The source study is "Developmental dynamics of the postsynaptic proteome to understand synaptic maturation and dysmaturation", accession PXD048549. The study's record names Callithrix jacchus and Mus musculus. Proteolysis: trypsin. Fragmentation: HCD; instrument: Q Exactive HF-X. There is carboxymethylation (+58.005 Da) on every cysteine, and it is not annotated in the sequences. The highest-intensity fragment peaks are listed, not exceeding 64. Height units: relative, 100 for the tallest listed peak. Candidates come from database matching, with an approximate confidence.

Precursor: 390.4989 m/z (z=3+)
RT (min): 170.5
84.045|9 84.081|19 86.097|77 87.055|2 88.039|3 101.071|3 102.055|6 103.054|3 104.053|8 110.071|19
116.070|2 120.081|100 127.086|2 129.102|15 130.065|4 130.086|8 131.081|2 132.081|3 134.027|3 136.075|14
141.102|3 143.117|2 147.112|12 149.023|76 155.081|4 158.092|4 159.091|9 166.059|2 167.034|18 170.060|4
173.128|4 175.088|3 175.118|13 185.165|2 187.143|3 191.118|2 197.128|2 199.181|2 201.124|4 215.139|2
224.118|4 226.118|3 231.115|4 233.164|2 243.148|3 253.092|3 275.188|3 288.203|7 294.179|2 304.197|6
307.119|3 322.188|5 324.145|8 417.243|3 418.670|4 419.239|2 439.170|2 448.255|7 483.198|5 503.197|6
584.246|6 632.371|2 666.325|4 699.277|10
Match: FWHDTCFR (almost certain)
Modified residues: only the fixed ones; Chemical formula: C54H68N14O14S; Calculated mass: 1168.4760 Da; Matched intensity: 32%; Bond coverage: 6 of 7; Organism: Callithrix jacchus
Interpreted peaks:
84.045|9(?) 84.081|19(?) 86.097|77(?) 87.055|2(?) 88.039|3(D immonium) 101.071|3(?) 102.055|6(?) 103.054|3(?) 104.053|8(?) 110.071|19(H immonium)
116.070|2(?) 120.081|100(F immonium) 127.086|2(?) 129.102|15(?) 130.065|4(?) 130.086|8(?) 131.081|2(?) 132.081|3(?) 134.027|3(?) 136.075|14(?)
141.102|3(?) 143.117|2(?) 147.112|12(?) 149.023|76(?) 155.081|4(?) 158.092|4(y1-NH3) 159.091|9(W immonium) 166.059|2(?) 167.034|18(?) 170.060|4(?)
173.128|4(?) 175.088|3(?) 175.118|13(y1) 185.165|2(?) 187.143|3(?) 191.118|2(?) 197.128|2(?) 199.181|2(?) 201.124|4(?) 215.139|2(?)
224.118|4(?) 226.118|3(?) 231.115|4(?) 233.164|2(?) 243.148|3(?) 253.092|3(?) 275.188|3(?) 288.203|7(?) 294.179|2(?) 304.197|6(?)
307.119|3(?) 322.188|5(y2) 324.145|8(?) 417.243|3(?) 418.670|4(y6²⁺) 419.239|2(?) 439.170|2(int. WHD) 448.255|7(?) 483.198|5(y3) 503.197|6(y7-NH3²⁺)
584.246|6(y4) 632.371|2(?) 666.325|4(?) 699.277|10(y5)